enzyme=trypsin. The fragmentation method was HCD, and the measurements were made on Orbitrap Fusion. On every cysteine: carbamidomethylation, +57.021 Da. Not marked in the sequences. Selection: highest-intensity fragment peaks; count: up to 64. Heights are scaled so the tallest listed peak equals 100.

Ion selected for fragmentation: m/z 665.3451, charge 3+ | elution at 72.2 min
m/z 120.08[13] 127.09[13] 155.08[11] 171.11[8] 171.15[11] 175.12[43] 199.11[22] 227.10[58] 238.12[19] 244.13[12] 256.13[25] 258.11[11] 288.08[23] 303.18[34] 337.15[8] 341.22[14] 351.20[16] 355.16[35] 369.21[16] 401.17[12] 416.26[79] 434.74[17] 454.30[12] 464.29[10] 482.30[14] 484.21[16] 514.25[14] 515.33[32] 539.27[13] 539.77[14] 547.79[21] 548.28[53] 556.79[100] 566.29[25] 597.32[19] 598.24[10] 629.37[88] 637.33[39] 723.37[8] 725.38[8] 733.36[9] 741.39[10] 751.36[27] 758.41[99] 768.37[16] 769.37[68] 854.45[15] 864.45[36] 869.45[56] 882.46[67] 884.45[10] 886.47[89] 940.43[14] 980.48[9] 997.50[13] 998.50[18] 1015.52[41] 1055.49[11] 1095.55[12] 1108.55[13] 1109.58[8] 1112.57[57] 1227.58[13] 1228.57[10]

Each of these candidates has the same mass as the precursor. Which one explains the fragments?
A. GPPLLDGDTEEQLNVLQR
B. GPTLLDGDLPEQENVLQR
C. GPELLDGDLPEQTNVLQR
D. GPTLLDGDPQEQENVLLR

Chosen: B (GPTLLDGDLPEQENVLQR). Matching the b and y ions to the spectrum gives 6 for A, 18 for B, 6 for C and 7 for D.

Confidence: 0.99
Labelled peaks: a2 = 127.09, b2 = 155.08, PT-CO internal = 171.11, y1 = 175.12, PT internal = 199.11, PE internal = 227.10, b3-H2O = 238.12, b3 = 256.13, EQ internal = 258.11, DGD internal = 288.08, y2 = 303.18, PEQ-H2O internal = 337.15, a4 = 341.22, b4-H2O = 351.20, PEQ internal = 355.16, b4 = 369.21, y3 = 416.26, y7-H2O^2+ = 434.74, a5 = 454.30, b5-H2O = 464.29, b5 = 482.30, PEQE internal = 484.21, y4 = 515.33, y9-H2O^2+ = 547.79, y9-NH3^2+ = 548.28, y9^2+ = 556.79, b6 = 597.32, y5 = 629.37, y6-NH3 = 741.39, b8-H2O = 751.36, y6 = 758.41, b8 = 769.37, b9-H2O = 864.45, y7-NH3 = 869.45, b9 = 882.46, y7 = 886.47, y8-H2O = 997.50, y8-NH3 = 998.50, y8 = 1015.52, y9-NH3 = 1095.55, b11 = 1108.55, y9 = 1112.57